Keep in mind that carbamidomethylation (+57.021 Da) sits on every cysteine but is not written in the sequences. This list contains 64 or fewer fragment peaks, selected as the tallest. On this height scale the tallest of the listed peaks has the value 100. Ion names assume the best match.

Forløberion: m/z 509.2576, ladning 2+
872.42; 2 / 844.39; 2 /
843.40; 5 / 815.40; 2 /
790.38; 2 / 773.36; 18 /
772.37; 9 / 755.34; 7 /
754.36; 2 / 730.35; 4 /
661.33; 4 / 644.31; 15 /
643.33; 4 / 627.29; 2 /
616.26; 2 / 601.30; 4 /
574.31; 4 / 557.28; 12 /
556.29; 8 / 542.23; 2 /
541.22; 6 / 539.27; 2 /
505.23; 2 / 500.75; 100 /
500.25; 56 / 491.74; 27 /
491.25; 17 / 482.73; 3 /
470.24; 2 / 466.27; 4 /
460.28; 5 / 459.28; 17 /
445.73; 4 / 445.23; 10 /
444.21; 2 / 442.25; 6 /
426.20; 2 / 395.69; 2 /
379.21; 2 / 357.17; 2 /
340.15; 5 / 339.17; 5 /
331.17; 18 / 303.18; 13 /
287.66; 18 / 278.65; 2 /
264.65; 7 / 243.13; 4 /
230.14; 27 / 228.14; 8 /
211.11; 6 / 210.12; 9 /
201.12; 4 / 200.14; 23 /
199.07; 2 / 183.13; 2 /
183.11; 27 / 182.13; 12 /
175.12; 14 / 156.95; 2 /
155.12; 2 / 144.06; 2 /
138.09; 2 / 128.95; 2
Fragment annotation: y1 +R (175.12), y2 +Q (303.18), y3 +R (459.28), y4 +N[+0.9840] (574.31), y4 2+ (287.66), y5 +S (661.33), y5 2+ (331.17), y6 +E (790.38), y6 2+ (395.69), y7 2+ +V (445.23), b2 +QV (228.14), b3 +E (357.17), b4 +S (444.21), b7 +N[+0.9840]RQ (843.40), y3-NH3 (442.25), y4-H2O (556.29), y4-NH3 (557.28), y5-H2O (643.33), y5-NH3 (644.31), y6-H2O (772.37), y6-NH3 (773.36), y7-NH3 (872.42), b2-H2O (210.12), b2-NH3 (211.11), b3-H2O (339.17), b3-NH3 (340.15), b4-H2O (426.20), b5-H2O (541.22), a2 (200.14), a7 (815.40), prec-H2O 2+ (500.25), prec-NH3 2+ (500.75)
Peptide: QVESN[+0.9840]RQR - confident
Precursor mass error: +0.7 ppm
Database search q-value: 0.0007
Precursor neutral mass: 1016.501 Da

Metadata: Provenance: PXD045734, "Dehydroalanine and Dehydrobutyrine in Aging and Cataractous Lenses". The sample is from Homo sapiens. Sample conditions: material: lens fiber cells; extract: urea-soluble fraction. Peptides were generated by digestion with trypsin. Acquisition: HCD on Q Exactive.